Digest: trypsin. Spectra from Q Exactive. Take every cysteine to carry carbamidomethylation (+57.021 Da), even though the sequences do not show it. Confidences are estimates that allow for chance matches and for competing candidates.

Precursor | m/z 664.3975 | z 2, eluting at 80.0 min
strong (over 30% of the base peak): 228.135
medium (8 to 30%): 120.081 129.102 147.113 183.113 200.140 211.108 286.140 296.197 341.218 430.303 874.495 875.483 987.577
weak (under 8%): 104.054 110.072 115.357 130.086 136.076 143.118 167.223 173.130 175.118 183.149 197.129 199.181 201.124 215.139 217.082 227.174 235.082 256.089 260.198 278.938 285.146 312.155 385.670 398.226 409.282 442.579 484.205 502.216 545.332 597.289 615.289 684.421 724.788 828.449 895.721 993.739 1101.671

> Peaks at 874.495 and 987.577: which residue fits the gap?
The gap is 113.082, which matches leucine or isoleucine (L/I), residue mass 113.084.

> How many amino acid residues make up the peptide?
Number of residues: 12.

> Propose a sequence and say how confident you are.
INLISEIDGLLK
Est. probability: 0.99

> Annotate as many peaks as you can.
129.102: y1-H2O+ | 130.086: y1-NH3+ | 147.113: y1+ | 173.130: int IS-CO | 183.113: int IS-H2O | 199.181: int LI-CO | 200.140: a2+ | 201.124: int IS | 211.108: b2-NH3+ | 217.082: int SE | 227.174: int LI | 228.135: b2+ | 260.198: y2+ | 286.140: int IDG | 341.218: b3+ | 430.303: y4+ | 545.332: y5+ | 874.495: y8+ | 987.577: y9+